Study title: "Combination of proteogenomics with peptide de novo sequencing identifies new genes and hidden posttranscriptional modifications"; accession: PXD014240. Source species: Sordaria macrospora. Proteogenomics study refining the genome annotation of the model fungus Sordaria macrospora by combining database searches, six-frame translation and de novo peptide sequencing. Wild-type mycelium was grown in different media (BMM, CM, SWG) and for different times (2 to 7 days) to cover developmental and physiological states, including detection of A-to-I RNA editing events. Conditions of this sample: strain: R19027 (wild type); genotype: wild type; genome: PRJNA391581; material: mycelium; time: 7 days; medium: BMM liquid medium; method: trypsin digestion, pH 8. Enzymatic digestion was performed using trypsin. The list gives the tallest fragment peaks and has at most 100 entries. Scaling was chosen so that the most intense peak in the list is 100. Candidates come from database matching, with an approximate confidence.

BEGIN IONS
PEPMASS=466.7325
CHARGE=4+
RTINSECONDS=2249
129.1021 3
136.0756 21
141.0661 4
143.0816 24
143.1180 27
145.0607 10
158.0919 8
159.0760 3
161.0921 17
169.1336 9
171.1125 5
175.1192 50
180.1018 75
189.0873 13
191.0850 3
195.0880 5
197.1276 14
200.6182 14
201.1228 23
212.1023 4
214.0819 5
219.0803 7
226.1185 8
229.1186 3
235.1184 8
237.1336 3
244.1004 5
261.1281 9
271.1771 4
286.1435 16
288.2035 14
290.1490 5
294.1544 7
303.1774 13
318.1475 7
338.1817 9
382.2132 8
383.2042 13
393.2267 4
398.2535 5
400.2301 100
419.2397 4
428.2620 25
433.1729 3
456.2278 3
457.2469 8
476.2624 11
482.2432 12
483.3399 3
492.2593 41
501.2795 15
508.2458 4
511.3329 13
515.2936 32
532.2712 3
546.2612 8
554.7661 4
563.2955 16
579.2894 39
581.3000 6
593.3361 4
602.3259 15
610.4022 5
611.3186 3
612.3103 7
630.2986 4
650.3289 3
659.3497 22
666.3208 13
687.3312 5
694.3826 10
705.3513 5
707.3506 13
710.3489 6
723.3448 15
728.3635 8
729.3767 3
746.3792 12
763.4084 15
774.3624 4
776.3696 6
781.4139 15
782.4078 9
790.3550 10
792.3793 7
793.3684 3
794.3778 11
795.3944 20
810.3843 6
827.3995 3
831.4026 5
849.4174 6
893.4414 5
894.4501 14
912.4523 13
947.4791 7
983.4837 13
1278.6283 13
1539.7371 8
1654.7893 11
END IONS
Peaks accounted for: 175.1192 -> y1, 288.2035 -> y2, 492.2593 -> y4, 579.2894 -> y5, 290.1490 -> y5 2+, 666.3208 -> y6, 723.3448 -> y7, 810.3843 -> y8, 189.0873 -> b2, 482.2432 -> b5, 581.3000 -> b6, 694.3826 -> b7, 781.4139 -> b8, 912.4523 -> b9, 983.4837 -> b10, 158.0919 -> y1-NH3, 271.1771 -> y2-NH3, 428.2620 -> y4-CH4SO, 515.2936 -> y5-CH4SO, 602.3259 -> y6-CH4SO, 659.3497 -> y7-CH4SO, 746.3792 -> y8-CH4SO, 792.3793 -> y8-H2O, 563.2955 -> b6-H2O, 763.4084 -> b8-H2O, 382.2132 -> b8-H2O 2+, 894.4501 -> b9-H2O, 161.0921 -> a2, 294.1544 -> internal-GVH, 318.1475 -> internal-GM(+15.99)L, 393.2267 -> internal-GVHV
Peptide matches:
* STGVHVLSMAASGSSGM(+15.99)LR 99%
Mods: oxidation on M17; Theoretical neutral mass: 1862.8979 Da; Matched intensity: 40%; Bonds covered: 14 of 18; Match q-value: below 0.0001; Organism: Sordaria macrospora; Precursor neutral mass: 1862.901 Da